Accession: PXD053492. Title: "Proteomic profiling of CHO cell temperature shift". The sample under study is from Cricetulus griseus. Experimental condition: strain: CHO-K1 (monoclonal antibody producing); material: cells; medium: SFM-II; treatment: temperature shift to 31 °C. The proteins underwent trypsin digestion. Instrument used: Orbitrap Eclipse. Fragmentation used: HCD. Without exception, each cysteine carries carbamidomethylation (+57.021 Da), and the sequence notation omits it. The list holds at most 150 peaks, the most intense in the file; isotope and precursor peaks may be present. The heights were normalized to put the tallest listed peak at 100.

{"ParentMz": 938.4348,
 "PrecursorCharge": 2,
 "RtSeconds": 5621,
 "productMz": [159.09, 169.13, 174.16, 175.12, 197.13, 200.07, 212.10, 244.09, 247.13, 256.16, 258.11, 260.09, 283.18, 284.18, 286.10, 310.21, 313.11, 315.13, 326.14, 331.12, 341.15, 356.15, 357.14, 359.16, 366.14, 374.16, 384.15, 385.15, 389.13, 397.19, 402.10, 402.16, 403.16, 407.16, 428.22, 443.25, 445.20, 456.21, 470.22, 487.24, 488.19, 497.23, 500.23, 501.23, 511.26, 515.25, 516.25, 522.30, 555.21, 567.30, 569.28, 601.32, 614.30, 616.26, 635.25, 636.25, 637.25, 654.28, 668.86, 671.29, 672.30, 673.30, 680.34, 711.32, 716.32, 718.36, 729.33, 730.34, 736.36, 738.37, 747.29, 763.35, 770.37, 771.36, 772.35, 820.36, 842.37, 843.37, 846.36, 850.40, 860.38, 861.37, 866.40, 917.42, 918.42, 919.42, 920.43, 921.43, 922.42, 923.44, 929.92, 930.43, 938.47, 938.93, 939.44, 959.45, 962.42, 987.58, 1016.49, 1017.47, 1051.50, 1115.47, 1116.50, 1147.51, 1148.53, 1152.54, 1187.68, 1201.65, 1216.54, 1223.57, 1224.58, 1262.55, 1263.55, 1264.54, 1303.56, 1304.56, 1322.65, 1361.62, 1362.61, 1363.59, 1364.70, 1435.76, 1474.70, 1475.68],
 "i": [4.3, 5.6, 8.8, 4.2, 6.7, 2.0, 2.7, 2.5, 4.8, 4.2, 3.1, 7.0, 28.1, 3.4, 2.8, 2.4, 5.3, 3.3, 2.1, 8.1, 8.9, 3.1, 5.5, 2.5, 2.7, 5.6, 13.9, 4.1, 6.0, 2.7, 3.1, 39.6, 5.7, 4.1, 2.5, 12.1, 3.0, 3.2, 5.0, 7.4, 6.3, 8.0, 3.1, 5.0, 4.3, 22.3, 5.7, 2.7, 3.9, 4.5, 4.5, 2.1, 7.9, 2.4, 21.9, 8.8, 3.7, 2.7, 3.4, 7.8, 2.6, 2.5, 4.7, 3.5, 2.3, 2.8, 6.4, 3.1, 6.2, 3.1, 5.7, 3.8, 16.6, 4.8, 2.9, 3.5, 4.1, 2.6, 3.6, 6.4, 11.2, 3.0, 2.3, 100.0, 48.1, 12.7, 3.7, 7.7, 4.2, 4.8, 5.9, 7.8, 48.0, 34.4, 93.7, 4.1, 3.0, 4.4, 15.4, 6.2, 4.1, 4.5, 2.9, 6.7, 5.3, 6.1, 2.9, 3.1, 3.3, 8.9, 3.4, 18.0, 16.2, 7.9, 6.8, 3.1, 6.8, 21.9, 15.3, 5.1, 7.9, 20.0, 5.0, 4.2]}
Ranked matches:
- SGDAAIVDMVPGKPMCVE | confident, 99%
Modified residues: only the fixed ones | Elemental formula: C78H130N20O27S3 | Cleavages seen: 14 of 17 | Stretches of unproven order: S1-G2, P14-M15, V17-E18
Assigned peaks: 169.13 = int(VP-CO) | 197.13 = int(VP) | 244.09 = int(GDA) | 247.13 = y2 | 256.16 = int(AAI) | 258.11 = int(DAA) | 260.09 = b3 | 283.18 = int(PGK) | 284.18 = int(PGK) iso1 | 313.11 = b4-H2O | 315.13 = int(GDAA) | 331.12 = b4 | 374.16 = a5 | 384.15 = b5-H2O | 385.15 = b5-H2O iso1 | 389.13 = int(PMC) | 402.16 = b5 | 407.16 = y3 | 487.24 = a6 | 497.23 = b6-H2O | 500.23 = y9-NH3++ | 515.25 = b6 | 516.25 = b6 iso1 | 614.30 = b7 | 635.25 = y5 | 636.25 = y5 iso1 | 637.25 = y5 iso2 | 711.32 = b8-H2O | 729.33 = b8 | 730.34 = b8 iso1 | 763.35 = y6 | 820.36 = y7 | 842.37 = b9-H2O | 843.37 = b9-H2O iso1 | 860.38 = b9 | 861.37 = b9 iso1 | 866.40 = y16++ | 917.42 = y8 | 918.42 = y8 iso1 | 919.42 = y8 iso2 | 920.43 = y8 iso3 | 929.92 = prec-NH3++ | 930.43 = prec-NH3++ iso1 | 959.45 = b10 | 1016.49 = y9 | 1147.51 = y10 | 1262.55 = y11 | 1263.55 = y11 iso1 | 1361.62 = y12 | 1362.61 = y12 iso1 | 1474.70 = y13